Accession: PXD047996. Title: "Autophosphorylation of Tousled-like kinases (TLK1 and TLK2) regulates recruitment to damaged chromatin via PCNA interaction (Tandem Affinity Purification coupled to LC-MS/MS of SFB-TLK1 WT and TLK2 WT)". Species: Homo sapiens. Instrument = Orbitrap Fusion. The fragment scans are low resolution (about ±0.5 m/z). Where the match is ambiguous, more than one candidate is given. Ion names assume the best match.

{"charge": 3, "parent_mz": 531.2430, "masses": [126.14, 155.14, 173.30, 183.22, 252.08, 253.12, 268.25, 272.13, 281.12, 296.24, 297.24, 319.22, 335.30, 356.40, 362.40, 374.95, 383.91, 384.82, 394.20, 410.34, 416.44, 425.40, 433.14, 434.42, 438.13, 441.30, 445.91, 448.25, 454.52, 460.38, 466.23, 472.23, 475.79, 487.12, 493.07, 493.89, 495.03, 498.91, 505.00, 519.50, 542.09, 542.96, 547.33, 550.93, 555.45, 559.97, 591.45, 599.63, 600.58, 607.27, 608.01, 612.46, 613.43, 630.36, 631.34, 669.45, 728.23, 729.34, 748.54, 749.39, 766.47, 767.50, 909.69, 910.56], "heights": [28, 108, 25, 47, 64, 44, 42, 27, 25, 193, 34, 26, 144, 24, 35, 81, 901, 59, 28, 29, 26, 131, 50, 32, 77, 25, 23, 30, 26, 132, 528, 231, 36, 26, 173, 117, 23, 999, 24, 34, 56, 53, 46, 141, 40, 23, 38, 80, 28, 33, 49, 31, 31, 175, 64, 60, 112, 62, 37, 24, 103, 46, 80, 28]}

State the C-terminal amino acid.
R, arginine.

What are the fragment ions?
  183.22 b2-H3PO4
  272.13 y2
  281.12 b2
  296.24 b3-H3PO4
  335.30 y6++
  374.95 y7-H2O++
  383.91 y7++
  394.20 b3
  425.40 y8-H3PO4++
  498.91 precursor-H3PO4+++
  547.33 b5-H3PO4
  550.93 y10-H3PO4++
  599.63 y10++
  669.45 y6
  728.23 b6-H3PO4
  729.34 b6-H3PO4 M+1
  766.47 y7
  767.50 y7 M+1

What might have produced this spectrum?
S[+79.9663]LLNHT[+79.9663]PPSGRPR (prob. 99%)

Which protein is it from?
Serine/threonine-protein kinase tousled-like 1 (TLK1, Q9UKI8), residues 33 to 45.

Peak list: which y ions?
y2, y6, y7 and y10.